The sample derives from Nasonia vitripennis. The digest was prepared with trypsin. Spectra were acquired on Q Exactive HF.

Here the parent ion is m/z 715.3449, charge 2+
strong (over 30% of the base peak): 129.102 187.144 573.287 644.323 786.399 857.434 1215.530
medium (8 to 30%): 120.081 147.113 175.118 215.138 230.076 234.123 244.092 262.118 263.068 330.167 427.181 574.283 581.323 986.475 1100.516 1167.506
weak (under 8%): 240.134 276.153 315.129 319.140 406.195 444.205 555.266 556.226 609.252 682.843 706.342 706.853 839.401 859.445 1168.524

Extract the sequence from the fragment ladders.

Charge 2+ and m/z 715.3449 put the neutral mass of the precursor at 1428.675 Da.

y series, C-terminal end first, starting from the mass of water plus a proton (19.018):
y1 147.113: +128.095 = K
y2 276.153: +129.040 = E
y(n) 573.287: +297.134 = a stretch that the mass alone does not identify
y(n) 644.323: +71.036 = A
y(n) 786.399: +142.076 = perhaps A + A
y(n) 857.434: +71.035 = A
y(n) 986.475: +129.041 = E
y(n) 1100.516: +114.041 = N
y(n) 1215.530: +115.014 = D
Whole peptide (MH+) minus the last y ion: 214.15 = a stretch that the mass alone does not identify

Here is the b series, read from the N-terminus and starting from a proton (1.007):
b2 215.138: +214.131 = a gap that fits L/I + T (order open)
b3 330.167: +115.029 = D
b4 444.205: +114.038 = N

Combined: [214.131 Da]DNEA[142.076 Da]A[297.134 Da]EK. These steps give only the mass of each gap.

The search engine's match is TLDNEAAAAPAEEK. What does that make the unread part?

Gap 214.131 -> TL (214.132)
Gap 142.076 -> AA (142.074)
Gap 297.134 -> PAE (297.132)
Calculated mass 1428.673 Da; observed 1428.675 Da.

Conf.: 0.99
Annotation: 129.102 y1-H2O, 147.113 y1, 187.144 a2, 215.138 b2, 230.076 int DN, 240.134 int AAP, 244.092 int NE, 276.153 y2, 315.129 int NEA, 330.167 b3, 427.181 b4-NH3, 444.205 b4, 556.226 b5-NH3, 573.287 y5, 644.323 y6, 706.342 prec-H2O++, 786.399 y8, 857.434 y9, 986.475 y10, 1100.516 y11, 1215.530 y12